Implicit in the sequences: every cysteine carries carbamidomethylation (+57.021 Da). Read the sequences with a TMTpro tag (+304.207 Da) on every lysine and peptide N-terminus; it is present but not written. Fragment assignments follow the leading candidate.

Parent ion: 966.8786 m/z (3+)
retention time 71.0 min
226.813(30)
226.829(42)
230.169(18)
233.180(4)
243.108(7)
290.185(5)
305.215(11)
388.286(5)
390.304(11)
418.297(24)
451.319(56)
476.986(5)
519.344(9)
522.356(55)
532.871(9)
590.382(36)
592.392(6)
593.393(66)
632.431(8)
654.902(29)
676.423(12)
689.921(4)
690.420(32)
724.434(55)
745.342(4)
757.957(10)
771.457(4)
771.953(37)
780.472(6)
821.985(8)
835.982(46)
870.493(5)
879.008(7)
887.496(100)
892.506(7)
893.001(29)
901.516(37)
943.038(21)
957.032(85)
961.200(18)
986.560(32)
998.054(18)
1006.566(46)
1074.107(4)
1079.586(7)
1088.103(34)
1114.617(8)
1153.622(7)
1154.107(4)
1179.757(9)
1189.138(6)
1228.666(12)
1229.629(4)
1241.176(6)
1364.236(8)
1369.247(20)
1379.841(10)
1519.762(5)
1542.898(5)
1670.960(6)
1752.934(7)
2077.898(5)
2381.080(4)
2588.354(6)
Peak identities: y1 +K = 451.319 | y2 +A = 522.356 | y3 +A = 593.393 | y4 +M = 724.434 | y5 +Y = 887.496 | y6 +V = 986.560 | y7 +Q = 1114.617 | y8 +N = 1228.666 | y16 2+ = 1241.176 | b1 +I = 418.297 | b2 +T = 519.344 | b3 +L = 632.431 | b4 2+ +K = 532.871 | b5 +D = 1179.757 | b5 2+ = 590.382 | b6 2+ +E = 654.902 | b7 +A = 1379.841 | b7 2+ = 690.420 | b8 +Y = 1542.898 | b8 2+ = 771.953 | b9 +Q = 1670.960 | b9 2+ = 835.982 | b10 2+ +N = 893.001 | b11 2+ +Q = 957.032 | b12 2+ +V = 1006.566 | b13 2+ +Y = 1088.103 | b14 2+ +M = 1153.622 | b15 2+ +A = 1189.138 | b12-NH3 2+ = 998.054 | b13-NH3 2+ = 1079.586 | a1 = 390.304 | p-NH3 3+ = 961.200 | internal-QN = 243.108 | cleaved tag = 305.215
Peptide call: ITLKDEAYQNQVYMAAK, secure
Modifications: only the fixed ones
Calculated monoisotopic mass: 2897.6143 Da
Precursor error: -0.1 ppm
Share of listed intensity explained: 75%
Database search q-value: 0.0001
From protein: Small ribosomal subunit protein uS4B (rpsD2, Q6MIP0)
Position in protein: 142-158
Taxon: Bdellovibrio bacteriovorus
Neutral mass: 2897.614 Da
Residues the ladder does not order: none

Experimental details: The origin of the sample is Bdellovibrio bacteriovorus HD100. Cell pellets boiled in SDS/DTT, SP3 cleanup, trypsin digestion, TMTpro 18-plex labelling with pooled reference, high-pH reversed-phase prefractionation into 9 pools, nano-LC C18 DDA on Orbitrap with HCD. The protease used was trypsin. Acquisition instrument: Orbitrap Fusion Lumos.